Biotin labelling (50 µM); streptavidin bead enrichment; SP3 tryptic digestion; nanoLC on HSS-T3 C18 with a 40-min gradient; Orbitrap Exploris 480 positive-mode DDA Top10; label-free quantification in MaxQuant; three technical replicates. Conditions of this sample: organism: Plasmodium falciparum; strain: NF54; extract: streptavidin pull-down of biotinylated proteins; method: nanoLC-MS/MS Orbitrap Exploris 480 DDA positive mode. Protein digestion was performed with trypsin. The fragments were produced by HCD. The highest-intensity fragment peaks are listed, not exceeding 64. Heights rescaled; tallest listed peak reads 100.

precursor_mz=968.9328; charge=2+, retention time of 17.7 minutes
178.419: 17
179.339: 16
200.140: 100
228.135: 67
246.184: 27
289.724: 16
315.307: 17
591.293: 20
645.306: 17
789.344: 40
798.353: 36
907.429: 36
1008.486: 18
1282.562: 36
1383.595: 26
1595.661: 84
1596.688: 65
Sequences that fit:
  NINPDTC[Carbamidomethyl]NTSTQTDEVK (99%)
Modified residues: carbamidomethylation on C7 | Elemental formula: C76H125N23O34S | Error: +1.6 ppm | Backbone bonds with an ion: 8 of 16 | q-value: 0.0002 | Observed mass: 1935.851 Da | Residues the ladder does not order: N1-I2, P4-D5, C7-N8, S10-Q12, T13-E15, V16-K17
Marked peaks:
178.419: 17 (unassigned)
179.339: 16 (unassigned)
200.140: 100 (a(2))
228.135: 67 (b(2))
246.184: 27 (y(2))
289.724: 16 (unassigned)
315.307: 17 (unassigned)
591.293: 20 (y(5))
645.306: 17 (unassigned)
789.344: 40 (y(14)-H2O 2+)
798.353: 36 (y(14) 2+)
907.429: 36 (y(8))
1008.486: 18 (y(9))
1282.562: 36 (y(11))
1383.595: 26 (y(12))
1595.661: 84 (y(14))
1596.688: 65 (unassigned)